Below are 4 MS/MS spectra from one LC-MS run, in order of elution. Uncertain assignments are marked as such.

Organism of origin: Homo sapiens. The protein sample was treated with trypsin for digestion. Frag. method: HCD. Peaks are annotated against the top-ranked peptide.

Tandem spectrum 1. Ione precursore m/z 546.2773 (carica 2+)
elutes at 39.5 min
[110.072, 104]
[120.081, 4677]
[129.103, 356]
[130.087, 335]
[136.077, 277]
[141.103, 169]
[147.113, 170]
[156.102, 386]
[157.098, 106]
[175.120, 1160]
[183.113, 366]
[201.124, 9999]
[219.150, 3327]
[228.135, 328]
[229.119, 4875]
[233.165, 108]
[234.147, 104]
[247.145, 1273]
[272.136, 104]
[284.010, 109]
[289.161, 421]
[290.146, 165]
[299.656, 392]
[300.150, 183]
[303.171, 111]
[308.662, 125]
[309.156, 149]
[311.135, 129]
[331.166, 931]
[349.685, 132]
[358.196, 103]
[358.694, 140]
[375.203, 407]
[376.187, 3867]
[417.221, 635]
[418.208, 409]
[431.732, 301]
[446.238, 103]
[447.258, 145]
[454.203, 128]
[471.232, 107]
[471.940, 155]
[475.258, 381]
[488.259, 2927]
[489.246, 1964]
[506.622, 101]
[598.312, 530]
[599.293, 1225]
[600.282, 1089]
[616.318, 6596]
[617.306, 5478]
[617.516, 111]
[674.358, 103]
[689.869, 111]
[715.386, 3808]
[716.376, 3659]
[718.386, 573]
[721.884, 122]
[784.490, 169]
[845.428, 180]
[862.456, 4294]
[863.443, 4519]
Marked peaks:
y1 175.12
y2 289.16
y3 417.22
y4 488.26
y5 616.32
y5^2 308.66
y6 715.39
y6^2 358.20
y7 862.46
y7^2 431.73
b2 229.12
b3 376.19
b4 475.26
b6 674.36
y2-NH3 272.14
y4-NH3 471.23
y5-NH3 599.29
y5-NH3^2 300.15
y6-NH3^2 349.69
y7-NH3 845.43
a2 201.12
internal-FV-CO 219.15
internal-VQ 228.14
internal-FV 247.15
internal-FVQ 375.20
internal-FVQA 446.24
imm. F 120.08
y6^2 M+1 358.69
Top hit: DIFVQAQNR as its M+1 isotope (65%); DIFVQAQ(+0.98)NR (20%); DIFVQ(+0.98)AQNR (5%)

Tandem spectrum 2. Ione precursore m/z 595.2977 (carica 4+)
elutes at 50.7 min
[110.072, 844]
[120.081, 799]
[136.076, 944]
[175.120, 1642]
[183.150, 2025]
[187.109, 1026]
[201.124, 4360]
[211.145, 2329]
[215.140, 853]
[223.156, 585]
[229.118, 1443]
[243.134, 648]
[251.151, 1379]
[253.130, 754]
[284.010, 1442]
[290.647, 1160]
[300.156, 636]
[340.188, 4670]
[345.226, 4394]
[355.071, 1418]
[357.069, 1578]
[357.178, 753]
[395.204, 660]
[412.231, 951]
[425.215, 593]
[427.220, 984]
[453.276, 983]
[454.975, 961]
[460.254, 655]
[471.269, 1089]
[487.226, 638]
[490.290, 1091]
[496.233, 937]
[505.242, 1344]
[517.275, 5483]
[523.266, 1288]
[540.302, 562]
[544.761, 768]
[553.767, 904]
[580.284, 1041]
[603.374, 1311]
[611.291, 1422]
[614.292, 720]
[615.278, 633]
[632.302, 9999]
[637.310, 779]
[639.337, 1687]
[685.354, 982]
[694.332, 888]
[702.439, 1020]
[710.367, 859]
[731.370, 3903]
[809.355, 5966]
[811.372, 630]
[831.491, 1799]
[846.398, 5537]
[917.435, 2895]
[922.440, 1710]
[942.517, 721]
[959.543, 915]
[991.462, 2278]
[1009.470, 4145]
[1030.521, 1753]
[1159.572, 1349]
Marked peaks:
y1 175.12
y3 345.23
y4 460.25
y5 517.28
y6 632.30
y7 731.37
y8 846.40
y9 917.44
y10 1030.52
y11 1159.57
y13^2 685.35
b2 251.15
b4 395.20
b5 523.27
b6 580.28
b6^2 290.65
b7 637.31
b8 694.33
b9 809.36
b10 922.44
b11 1009.47
b11^2 505.24
b12^2 553.77
y6-H2O 614.29
y6-NH3 615.28
b5-H2O^2 253.13
b11-H2O 991.46
b11-H2O^2 496.23
b12-H2O^2 544.76
a2 223.16
internal-PL-CO 183.15
internal-LS 201.12
internal-PL 211.15
internal-LE-CO 215.14
internal-DL 229.12
internal-LE 243.13
internal-LAD 300.16
internal-PLE 340.19
internal-SPLE 427.22
internal-PLELAD 639.34
imm. H 110.07
Top hit: HLGSQGGGDLSPLELADVN(+0.98)GDGLR (99%)
Share of listed intensity explained: 79%

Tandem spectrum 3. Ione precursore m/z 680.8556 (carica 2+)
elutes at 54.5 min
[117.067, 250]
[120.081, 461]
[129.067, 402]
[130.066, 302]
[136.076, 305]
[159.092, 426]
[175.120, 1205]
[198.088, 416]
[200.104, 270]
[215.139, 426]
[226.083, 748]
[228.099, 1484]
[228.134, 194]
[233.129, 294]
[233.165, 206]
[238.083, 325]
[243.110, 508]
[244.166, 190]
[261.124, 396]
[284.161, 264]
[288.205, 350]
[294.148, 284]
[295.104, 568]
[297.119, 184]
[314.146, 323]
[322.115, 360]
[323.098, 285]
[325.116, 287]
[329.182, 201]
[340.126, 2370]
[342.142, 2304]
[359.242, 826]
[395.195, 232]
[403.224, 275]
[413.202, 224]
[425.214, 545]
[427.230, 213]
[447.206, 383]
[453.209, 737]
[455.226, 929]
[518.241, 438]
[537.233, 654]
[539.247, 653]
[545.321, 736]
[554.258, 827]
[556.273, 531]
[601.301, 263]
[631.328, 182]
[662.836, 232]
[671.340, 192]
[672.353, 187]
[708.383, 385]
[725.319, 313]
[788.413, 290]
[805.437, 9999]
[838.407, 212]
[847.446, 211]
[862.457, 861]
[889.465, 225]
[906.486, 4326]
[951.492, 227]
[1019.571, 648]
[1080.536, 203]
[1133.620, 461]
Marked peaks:
y1 175.12
y2 288.21
y3 359.24
y4 545.32
y5 708.38
y6 805.44
y6^2 403.22
y7 906.49
y8 1019.57
y9 1133.62
b2 228.10
b3 342.14
b4 455.23
b5 556.27
y6-NH3 788.41
y7-NH3 889.47
b3-NH3 325.12
b5-NH3 539.25
a2 200.10
a3 314.15
a4 427.23
internal-LT 215.14
internal-NL 228.13
internal-PY-CO 233.13
internal-QN 243.11
internal-PY 261.12
internal-NLT 329.18
internal-PYW 447.21
internal-PYWA 518.24
internal-PYWAL 631.33
imm. Y 136.08
imm. W 159.09
Top hit: (+42.01)-GQNLTPYWALR (99%)
Share of listed intensity explained: 69%

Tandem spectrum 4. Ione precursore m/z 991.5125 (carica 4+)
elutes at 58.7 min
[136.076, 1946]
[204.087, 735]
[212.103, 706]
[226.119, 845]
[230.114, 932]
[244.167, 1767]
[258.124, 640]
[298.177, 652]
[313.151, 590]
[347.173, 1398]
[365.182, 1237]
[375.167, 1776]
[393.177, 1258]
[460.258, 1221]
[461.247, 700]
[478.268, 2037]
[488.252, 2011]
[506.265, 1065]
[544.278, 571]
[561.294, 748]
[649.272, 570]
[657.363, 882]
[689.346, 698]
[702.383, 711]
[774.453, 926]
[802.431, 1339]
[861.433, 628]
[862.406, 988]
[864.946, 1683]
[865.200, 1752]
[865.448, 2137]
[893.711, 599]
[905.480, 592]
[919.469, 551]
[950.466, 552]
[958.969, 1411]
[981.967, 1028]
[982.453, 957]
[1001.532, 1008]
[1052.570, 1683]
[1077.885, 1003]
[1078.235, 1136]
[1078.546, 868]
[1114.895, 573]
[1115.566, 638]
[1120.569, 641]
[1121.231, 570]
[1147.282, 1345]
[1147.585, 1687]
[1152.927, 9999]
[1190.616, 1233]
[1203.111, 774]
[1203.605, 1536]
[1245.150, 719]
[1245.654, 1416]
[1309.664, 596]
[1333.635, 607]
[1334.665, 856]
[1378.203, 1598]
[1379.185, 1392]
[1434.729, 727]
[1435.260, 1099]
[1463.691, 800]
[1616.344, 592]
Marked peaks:
y6 802.43
y8 1052.57
y20^2 1245.15
y21^2 1309.66
y22^2 1378.20
y23^2 1434.73
y26^2 1616.34
y26^3 1077.89
y27^3 1120.57
y28^3 1152.93
y29^3 1190.62
b3 230.11
b4 393.18
b5 506.27
y11-NH3^2 689.35
b3-H2O 212.10
b4-H2O 375.17
b5-H2O 488.25
b15-H2O^2 862.41
a4 365.18
a5 478.27
internal-PQ 226.12
internal-PQS 313.15
internal-PQSYLI 702.38
imm. Y 136.08
y20^2 M+1 1245.65
Top hit: AGTYLPQSYLIHEHMVITDRIENIDHLGFFIYR as its M+1 isotope (90%)
Share of listed intensity explained: 50%